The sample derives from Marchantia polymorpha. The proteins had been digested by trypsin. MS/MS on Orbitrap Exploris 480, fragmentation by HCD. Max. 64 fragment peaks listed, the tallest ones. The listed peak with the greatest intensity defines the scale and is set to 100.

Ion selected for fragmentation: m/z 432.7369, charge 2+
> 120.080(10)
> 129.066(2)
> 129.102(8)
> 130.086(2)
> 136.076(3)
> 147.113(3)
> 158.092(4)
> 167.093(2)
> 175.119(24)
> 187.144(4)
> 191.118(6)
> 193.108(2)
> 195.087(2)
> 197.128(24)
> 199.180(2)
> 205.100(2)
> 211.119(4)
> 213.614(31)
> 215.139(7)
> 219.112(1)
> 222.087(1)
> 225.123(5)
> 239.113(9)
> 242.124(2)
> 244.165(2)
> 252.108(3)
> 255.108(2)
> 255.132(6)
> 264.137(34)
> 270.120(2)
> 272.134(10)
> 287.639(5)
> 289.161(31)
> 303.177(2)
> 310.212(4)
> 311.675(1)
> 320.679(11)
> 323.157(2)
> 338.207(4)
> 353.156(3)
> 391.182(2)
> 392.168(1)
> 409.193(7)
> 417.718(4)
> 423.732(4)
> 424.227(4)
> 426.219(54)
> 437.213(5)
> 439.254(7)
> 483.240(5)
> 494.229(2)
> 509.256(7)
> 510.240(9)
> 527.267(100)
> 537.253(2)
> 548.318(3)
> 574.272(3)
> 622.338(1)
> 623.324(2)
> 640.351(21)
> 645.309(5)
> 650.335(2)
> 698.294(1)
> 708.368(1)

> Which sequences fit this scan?
[-17.0265]-QLITHNR (0.99)

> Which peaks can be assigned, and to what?
175.119: y1, 289.161: y2, 426.219: y3, 527.267: y4, 264.137: y4(2+), 640.351: y5, 320.679: y5(2+), 225.123: b2, 338.207: b3, 439.254: b4, 158.092: y1-NH3, 272.134: y2-NH3, 409.193: y3-NH3, 509.256: y4-H2O, 510.240: y4-NH3, 255.132: y4-H2O(2+), 622.338: y5-H2O, 623.324: y5-NH3, 311.675: y5-H2O(2+), 197.128: a2, 310.212: a3, 423.732: p-H2O(2+), 424.227: p-NH3(2+), 187.144: int IT-CO, 211.119: int TH-CO, 215.139: int IT, 239.113: int TH, 252.108: int HN, 353.156: int THN

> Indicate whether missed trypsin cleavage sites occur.
Missed cleavages: none.

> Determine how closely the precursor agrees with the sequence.
m/z calculated: 432.7380. Resulting error: -2.4 ppm.